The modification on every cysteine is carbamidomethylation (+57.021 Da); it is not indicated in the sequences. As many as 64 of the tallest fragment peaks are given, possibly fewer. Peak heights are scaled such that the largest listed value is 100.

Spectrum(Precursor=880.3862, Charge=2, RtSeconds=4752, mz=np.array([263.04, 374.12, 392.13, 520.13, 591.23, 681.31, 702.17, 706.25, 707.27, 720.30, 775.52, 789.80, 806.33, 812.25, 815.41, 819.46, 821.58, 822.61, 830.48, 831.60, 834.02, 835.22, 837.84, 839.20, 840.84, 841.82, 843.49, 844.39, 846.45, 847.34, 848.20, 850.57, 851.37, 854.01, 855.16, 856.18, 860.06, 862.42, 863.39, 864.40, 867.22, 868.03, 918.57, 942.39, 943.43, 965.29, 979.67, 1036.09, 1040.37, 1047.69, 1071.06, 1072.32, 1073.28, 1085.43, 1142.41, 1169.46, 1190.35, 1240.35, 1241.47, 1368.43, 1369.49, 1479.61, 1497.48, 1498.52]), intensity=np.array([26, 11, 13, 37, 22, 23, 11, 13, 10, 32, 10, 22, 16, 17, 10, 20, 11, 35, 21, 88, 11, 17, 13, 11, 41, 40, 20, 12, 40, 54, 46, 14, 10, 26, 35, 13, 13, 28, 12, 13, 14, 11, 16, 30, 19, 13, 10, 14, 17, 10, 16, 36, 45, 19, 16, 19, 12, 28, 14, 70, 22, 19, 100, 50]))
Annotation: y2 +PF = 263.04, y3 +E = 392.13, y4 +K = 520.13, y5 +A = 591.23, y6 +E = 720.30, y9 +S(ph)VV = 1085.43, y14(2+) = 822.61, b9 = 1040.37, b10 +E = 1169.46, b11 +A = 1240.35, b12 +K = 1368.43, b13 +E = 1497.48, y3-18 = 374.12, y6-18 = 702.17, b9-98 = 942.39, b11-98 = 1142.41, precursor-98(2+) = 831.60, b9-98+i = 943.43, b11+i = 1241.47, b12+i = 1369.49, b13+i = 1498.52
Rank 1: DTTDELS(ph)VVEAKEPF [probable, 85%]; DT(ph)TDELSVVEAKEPF [outside chance, 5%]; DTT(ph)DELSVVEAKEPF [outside chance, 5%]
Too few site-determining ions to place the modification firmly.
Elemental formula: C73H115N16O32P
Theoretical neutral mass: 1758.7601 Da
Matched intensity: 44%

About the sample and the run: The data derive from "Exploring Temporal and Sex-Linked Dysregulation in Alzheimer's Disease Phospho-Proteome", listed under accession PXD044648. The sample was taken from Mus musculus. Recorded for this sample: material: hippocampus; time: 9 months of age; extract: TiO2-enriched phosphopeptides. Enzyme used for proteolysis: trypsin. Spectra were recorded on LTQ Orbitrap Elite using CID fragmentation. Low-resolution MS/MS; allow 0.5 m/z on fragment masses.